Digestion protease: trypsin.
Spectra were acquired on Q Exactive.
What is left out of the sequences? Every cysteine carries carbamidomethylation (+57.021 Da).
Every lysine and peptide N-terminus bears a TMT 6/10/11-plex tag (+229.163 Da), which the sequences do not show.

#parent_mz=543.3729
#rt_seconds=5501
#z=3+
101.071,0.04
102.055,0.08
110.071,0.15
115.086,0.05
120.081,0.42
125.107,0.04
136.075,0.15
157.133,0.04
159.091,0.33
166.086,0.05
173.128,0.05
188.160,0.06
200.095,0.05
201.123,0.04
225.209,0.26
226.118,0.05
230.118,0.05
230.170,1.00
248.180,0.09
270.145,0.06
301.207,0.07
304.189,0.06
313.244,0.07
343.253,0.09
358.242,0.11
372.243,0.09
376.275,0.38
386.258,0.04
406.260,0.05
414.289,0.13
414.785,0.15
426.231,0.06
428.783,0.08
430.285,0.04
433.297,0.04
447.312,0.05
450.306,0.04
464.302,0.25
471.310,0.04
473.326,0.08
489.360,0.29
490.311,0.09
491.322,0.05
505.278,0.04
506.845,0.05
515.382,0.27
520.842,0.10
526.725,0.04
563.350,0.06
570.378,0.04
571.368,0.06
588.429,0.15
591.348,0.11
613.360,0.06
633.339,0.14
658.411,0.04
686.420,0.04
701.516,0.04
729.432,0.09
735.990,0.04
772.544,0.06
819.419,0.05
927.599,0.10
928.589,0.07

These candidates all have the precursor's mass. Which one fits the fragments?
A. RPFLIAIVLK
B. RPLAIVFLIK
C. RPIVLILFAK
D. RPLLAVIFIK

A: RPFLIAIVLK.

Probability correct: 99%
Fragment ions:
immonium F	120.081
cleaved tag	230.170
b4++	372.243
y1+	376.275
b5++	428.783
b6++	464.302
y2+	489.360
b7++	520.842
b8++	570.378
y3+	588.429
b3-NH3+	613.360
y4+	701.516
y5+	772.544
b6+	927.599